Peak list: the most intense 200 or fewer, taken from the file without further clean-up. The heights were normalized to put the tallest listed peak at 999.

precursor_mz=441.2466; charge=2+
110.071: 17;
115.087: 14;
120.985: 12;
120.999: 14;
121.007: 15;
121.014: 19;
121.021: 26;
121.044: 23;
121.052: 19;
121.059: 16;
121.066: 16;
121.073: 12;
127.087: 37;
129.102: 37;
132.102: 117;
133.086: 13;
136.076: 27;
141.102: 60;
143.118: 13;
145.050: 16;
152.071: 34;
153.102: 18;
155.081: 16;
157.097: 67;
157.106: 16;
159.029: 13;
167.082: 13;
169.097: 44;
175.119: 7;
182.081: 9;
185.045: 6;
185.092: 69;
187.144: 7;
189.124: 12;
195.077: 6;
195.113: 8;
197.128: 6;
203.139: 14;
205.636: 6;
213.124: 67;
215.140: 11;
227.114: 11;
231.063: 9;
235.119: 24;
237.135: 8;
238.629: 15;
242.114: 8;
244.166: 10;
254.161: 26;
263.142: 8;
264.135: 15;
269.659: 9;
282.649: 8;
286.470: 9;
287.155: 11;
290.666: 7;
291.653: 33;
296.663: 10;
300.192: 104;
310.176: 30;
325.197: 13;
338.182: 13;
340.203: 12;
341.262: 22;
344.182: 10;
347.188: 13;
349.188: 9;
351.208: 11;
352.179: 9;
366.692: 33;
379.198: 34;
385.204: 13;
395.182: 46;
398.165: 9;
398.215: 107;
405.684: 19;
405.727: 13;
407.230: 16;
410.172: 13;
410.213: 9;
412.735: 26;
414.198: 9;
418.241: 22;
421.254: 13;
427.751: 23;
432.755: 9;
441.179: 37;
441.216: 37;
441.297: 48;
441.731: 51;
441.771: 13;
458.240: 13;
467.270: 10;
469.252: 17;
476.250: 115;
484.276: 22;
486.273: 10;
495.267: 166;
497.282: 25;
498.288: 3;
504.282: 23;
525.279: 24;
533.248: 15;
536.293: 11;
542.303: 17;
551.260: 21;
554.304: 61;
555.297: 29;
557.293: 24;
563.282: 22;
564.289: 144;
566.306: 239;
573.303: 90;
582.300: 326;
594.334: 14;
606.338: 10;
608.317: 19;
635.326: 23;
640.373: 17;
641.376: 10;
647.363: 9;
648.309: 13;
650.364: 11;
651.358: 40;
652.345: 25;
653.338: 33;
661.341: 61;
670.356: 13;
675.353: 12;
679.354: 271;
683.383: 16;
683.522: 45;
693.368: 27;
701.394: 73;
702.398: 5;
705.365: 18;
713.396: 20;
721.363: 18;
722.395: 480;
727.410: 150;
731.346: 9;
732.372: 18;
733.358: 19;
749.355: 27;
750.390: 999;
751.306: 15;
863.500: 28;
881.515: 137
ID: GPSRPSPAL (confident, 99%)
Formula: C38H64N12O12 | Calculated mass: 880.4767 Da | Intensity explained: 58% | Organism: Homo sapiens | Precursor neutral mass: 880.479 Da | Order not fixed by the main ion series: none
Annotation: 132.102 -> y1, 203.139 -> y2, 300.192 -> y3, 484.276 -> y5, 640.373 -> y6, 727.410 -> y7, 412.735 -> y8 2+, 155.081 -> b2, 242.114 -> b3, 398.215 -> b4, 495.267 -> b5, 582.300 -> b6, 291.653 -> b6 2+, 679.354 -> b7, 750.390 -> b8, 564.289 -> b6-H2O, 282.649 -> b6-H2O 2+, 661.341 -> b7-H2O, 732.372 -> b8-H2O, 733.358 -> b8-NH3, 366.692 -> b8-H2O 2+, 127.087 -> a2, 467.270 -> a5, 554.304 -> a6, 651.358 -> a7, 722.395 -> a8, 141.102 -> internal-PA-CO, 157.097 -> internal-PS-CO, 167.082 -> internal-PS-H2O, 169.097 -> internal-PA, 185.092 -> internal-PS, 254.161 -> internal-RP, 525.279 -> internal-PSRPS, 641.376 -> y6 isotope

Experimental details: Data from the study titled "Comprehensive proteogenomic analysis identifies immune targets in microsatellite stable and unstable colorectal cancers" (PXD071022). The biological material was derived from Homo sapiens. Sample conditions: material: primary tumor tissue (colon); clinical group: colorectal adenocarcinoma; extract: HLA class I peptides (W6/32 immunoprecipitation). The peptides were analyzed without enzymatic digestion. Acquisition was done on Orbitrap Ascend.